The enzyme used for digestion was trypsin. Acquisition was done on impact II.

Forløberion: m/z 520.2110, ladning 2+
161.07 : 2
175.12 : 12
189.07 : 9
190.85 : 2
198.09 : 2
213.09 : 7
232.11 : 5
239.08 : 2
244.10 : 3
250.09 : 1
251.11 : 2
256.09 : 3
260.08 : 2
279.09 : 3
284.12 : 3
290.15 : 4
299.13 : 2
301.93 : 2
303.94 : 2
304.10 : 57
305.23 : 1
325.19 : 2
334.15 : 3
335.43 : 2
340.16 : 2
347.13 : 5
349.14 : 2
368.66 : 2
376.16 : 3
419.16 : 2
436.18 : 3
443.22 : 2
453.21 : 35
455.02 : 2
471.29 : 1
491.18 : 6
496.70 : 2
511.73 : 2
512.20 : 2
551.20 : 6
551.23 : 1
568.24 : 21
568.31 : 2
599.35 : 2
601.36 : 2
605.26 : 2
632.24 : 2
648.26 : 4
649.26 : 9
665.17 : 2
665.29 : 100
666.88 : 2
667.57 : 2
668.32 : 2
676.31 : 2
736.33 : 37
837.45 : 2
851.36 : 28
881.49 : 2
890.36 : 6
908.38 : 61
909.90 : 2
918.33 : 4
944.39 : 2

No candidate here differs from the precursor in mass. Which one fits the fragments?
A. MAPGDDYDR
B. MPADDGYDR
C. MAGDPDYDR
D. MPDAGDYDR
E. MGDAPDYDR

E
b and y ions that find a matching peak: 5 for A, 4 for B, 6 for C, 5 for D and 11 for E.

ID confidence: 99%
Fragment annotation:
mz,ion
161.07,a2
175.12,y1
189.07,b2
213.09,int PD
284.12,int DAP
290.15,y2
304.10,b3
368.66,y6 2+
436.18,y3-NH3
453.21,y3
491.18,int PDYD
551.20,y4-NH3
568.24,y4
648.26,y5-NH3
665.29,y5
736.33,y6
851.36,y7
890.36,y8-H2O
908.38,y8